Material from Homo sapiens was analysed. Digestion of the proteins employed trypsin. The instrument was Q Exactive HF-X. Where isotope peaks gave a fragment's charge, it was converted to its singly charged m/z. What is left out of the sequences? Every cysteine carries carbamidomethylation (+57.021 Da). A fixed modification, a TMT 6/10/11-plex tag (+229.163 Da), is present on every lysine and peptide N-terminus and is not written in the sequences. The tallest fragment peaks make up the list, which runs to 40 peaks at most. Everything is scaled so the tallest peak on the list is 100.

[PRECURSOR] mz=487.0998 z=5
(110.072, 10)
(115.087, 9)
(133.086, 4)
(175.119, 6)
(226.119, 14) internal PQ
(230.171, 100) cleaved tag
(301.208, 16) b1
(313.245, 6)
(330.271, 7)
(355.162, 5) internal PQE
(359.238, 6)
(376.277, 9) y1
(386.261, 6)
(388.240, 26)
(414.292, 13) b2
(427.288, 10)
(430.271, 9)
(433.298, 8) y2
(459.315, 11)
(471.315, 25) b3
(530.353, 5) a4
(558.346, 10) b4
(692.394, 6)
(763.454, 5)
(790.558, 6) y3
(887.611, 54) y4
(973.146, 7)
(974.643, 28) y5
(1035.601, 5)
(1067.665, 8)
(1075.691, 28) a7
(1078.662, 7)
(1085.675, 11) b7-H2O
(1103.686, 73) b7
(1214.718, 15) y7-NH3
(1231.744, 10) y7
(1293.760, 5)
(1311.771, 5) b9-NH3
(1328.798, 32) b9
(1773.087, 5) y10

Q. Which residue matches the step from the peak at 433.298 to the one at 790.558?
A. The distance between the peaks is 357.260, which fits the residue mass of lysine (K) with a TMT 6/10/11-plex tag, 357.258.

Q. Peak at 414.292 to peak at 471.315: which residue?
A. A residue mass of 57.021, that of glycine (G), matches the observed gap of 57.023.

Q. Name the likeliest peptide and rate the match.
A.
#1 AIGSTSKPQESPKGK (99%)

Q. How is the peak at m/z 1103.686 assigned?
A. m/z 1103.686 is due to b7, that is, the first 7 residues (AIGSTSK), charge 1+.

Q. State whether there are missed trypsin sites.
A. 1 altogether: after K13.

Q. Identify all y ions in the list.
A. y1, y2, y3, y4, y5, y7 and y10.

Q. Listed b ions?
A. b1, b2, b3, b4, b7 and b9.